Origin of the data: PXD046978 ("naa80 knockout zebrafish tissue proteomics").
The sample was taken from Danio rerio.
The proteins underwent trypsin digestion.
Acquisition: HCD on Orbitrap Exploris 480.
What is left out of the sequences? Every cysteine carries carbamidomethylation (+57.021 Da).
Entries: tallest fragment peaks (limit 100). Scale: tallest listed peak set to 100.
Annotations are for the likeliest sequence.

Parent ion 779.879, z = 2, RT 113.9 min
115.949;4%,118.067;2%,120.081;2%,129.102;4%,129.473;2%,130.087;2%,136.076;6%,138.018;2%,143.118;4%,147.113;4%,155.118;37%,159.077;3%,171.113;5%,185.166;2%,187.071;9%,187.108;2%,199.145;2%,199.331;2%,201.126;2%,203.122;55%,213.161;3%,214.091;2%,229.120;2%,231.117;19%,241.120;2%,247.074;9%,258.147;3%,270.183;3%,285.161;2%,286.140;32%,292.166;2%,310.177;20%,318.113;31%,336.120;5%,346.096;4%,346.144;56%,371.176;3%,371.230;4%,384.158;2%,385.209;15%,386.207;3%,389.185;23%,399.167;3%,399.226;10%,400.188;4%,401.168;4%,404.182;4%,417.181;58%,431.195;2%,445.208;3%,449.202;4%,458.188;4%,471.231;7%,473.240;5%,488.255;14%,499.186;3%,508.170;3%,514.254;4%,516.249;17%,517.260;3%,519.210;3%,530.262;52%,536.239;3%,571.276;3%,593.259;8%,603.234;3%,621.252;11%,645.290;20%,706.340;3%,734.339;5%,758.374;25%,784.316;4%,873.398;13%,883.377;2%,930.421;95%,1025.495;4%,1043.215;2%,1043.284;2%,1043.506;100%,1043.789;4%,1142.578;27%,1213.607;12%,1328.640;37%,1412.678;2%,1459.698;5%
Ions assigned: 129.102 = y1-H2O, 130.087 = y1-NH3, 136.076 = Y immonium, 143.118 = internal AV-CO, 147.113 = y1, 159.077 = internal DA-CO, 171.113 = internal AV, 185.166 = internal VI-CO, 187.071 = internal DA, 201.126 = internal DI-CO, 203.122 = a2, 213.161 = internal VI, 229.120 = internal DI, 231.117 = b2, 247.074 = internal MD, 270.183 = internal VIG, 286.140 = internal DAV, 292.166 = y2-H2O, 310.177 = y2, 318.113 = internal MDA, 336.120 = internal DGY, 346.144 = b3, 384.158 = internal GYY, 385.209 = internal VIGD, 389.185 = a4, 399.167 = b4-H2O, 399.226 = internal DAVI, 401.168 = internal GDID, 417.181 = b4, 449.202 = internal IDGY, 473.240 = y3, 488.255 = a5, 499.186 = internal DGYY, 516.249 = b5, 530.262 = y4, 645.290 = y5, 758.374 = y6, 873.398 = y7, 930.421 = y8, 1025.495 = y9-H2O, 1043.506 = y9, 1142.578 = y10, 1213.607 = y11, 1328.640 = y12
Likeliest peptide: VMDAVIGDIDGYYK 99%
Elemental formula: C70H107N15O23S
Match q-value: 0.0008
From protein: Myoglobin (mb, Q6VN46)
Protein positions: 128-141
Protein's organism: Danio rerio
Neutral mass: 1557.743 Da